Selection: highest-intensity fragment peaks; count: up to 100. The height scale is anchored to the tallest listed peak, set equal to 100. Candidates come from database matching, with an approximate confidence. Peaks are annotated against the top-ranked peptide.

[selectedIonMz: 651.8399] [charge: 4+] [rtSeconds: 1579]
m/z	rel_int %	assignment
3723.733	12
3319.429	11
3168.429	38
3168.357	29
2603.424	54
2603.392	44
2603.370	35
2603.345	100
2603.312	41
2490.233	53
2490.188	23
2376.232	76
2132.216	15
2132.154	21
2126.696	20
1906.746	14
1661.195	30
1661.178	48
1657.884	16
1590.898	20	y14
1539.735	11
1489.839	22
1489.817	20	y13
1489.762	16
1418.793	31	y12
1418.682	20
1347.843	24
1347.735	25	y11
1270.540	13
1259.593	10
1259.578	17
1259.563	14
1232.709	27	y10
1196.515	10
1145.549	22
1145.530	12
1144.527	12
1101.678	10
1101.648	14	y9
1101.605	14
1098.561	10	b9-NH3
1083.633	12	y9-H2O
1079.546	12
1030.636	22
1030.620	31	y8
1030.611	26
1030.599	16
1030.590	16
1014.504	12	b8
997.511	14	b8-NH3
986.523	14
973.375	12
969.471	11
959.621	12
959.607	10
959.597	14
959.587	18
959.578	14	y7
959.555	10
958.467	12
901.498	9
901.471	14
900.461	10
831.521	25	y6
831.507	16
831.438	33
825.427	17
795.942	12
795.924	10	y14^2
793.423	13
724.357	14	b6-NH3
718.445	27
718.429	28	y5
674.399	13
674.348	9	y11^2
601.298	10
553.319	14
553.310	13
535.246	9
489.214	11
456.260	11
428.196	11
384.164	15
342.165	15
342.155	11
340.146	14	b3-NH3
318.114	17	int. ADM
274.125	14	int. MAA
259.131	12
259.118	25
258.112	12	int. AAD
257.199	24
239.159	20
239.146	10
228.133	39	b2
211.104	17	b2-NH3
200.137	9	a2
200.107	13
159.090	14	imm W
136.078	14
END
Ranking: {"LNEDLRSWTAADMAAQITKRKW": "confident, 99%"}
PTMs: none
Chemical formula: C114H182N34O34S
Precursor mass error: +1.0 ppm
Share of listed intensity explained: 23%
Bonds covered: 11 of 21
Observed mass: 2603.330 Da

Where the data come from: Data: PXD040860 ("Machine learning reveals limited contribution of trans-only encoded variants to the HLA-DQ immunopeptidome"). The sample analysed here came from Homo sapiens. Sample conditions: run type: fraction series; strain: IHW09060; material: HLA-homozygous B lymphoblastoid cells; medium: RPMI with 15% fetal bovine serum and sodium pyruvate; extract: HLA-DQ-bound peptides (SPVL3 antibody affinity eluate); fraction: RP-HPLC fraction 24. The samples were not digested with a protease. The measurements were made on TripleTOF 5600.